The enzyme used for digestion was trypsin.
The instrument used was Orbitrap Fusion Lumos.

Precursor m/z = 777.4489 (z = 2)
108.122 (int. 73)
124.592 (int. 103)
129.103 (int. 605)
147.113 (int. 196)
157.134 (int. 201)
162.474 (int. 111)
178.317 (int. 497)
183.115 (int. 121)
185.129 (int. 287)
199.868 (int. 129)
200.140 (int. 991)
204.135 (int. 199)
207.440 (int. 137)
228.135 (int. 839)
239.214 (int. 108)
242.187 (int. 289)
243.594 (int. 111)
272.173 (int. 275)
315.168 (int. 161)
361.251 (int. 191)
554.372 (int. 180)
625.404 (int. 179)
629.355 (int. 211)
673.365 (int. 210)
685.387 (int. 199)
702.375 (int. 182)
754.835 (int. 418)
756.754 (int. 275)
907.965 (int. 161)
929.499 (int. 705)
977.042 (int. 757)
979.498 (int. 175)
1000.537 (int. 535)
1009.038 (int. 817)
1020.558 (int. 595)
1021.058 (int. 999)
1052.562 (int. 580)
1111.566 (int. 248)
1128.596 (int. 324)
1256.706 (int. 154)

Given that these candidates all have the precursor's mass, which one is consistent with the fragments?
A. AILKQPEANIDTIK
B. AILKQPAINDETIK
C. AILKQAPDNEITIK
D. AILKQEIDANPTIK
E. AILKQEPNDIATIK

The answer is C, AILKQAPDNEITIK. b and y ions matched in the spectrum: 8 for A, 8 for B, 10 for C, 8 for D and 8 for E.

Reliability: 99%
Assignments: y8 929.499, y1-H2O 129.103, y9 1000.537, y10 1128.596, y2-H2O 242.187, b2 185.129, y10-NH3 1111.566, a2 157.134, y12^2+ 685.387, y1 147.113, y3 361.251, b5 554.372, b6 625.404, y11 1256.706